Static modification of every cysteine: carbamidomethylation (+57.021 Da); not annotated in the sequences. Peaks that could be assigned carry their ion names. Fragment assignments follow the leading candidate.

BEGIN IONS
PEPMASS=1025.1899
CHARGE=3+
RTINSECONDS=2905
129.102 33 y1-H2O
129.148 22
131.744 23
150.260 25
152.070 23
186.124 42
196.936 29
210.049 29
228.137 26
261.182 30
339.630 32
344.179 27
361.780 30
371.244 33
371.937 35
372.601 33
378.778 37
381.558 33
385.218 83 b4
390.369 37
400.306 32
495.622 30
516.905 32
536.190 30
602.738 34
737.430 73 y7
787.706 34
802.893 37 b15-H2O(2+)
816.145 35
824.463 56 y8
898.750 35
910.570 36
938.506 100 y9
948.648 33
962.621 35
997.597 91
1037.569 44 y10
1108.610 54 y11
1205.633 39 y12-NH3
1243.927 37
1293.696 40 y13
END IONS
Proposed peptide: AGKQPSMFQNATFLTSAANAVNSPAAHLTK
Chance of being right: 60%

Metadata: Enzyme used for proteolysis: trypsin. Mass spectrometer used: Q Exactive.